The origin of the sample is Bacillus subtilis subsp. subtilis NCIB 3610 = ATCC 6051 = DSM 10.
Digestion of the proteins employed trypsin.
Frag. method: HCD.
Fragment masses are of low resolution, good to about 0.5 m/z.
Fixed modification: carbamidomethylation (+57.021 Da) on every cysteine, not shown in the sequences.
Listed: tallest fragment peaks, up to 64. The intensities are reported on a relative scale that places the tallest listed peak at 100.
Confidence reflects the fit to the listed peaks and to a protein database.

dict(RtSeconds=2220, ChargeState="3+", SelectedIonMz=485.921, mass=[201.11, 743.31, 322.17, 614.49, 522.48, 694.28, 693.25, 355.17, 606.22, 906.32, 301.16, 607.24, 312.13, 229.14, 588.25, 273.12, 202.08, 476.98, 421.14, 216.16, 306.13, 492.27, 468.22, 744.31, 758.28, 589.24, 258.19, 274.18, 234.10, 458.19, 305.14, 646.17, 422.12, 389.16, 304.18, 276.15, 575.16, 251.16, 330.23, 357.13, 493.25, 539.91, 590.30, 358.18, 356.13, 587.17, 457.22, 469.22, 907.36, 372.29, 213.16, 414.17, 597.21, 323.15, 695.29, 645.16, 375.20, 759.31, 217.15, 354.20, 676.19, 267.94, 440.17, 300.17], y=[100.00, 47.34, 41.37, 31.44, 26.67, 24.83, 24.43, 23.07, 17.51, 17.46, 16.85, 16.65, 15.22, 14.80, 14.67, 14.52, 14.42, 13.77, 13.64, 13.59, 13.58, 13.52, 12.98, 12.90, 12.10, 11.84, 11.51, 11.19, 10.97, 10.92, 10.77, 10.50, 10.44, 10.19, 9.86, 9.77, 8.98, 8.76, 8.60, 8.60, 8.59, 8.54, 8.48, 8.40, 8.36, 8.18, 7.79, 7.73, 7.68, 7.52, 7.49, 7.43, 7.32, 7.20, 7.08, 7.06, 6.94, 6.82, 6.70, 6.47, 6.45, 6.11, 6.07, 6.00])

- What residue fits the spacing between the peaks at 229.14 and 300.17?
  The spacing comes out at 71.03. That corresponds to alanine (A), residue mass 71.04.

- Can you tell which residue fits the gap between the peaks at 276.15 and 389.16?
  Gap of 113.01 observed, consistent with residue mass 113.08 for leucine or isoleucine (L/I).

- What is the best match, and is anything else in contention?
  DIALHYPAADIEK (0.99)

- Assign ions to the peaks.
  a2	201.11
y7	743.31
y11++	614.49
y9++	522.48
y8	906.32
b2	229.14
b9++	476.98
y7 M+1	744.31
y6 or b12-H2O++	646.17
y3	389.16
y2	276.15
y5	575.16
b6++	357.13
y8 M+1	907.36
b3	300.17

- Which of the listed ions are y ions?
  y2, y3, y5, y7, y8, y9 and y11.

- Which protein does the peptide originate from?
  Polyketide biosynthesis protein PksE (pksE, O34787), residues 656 to 668.

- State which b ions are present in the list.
  b2, b3, b6 and b9.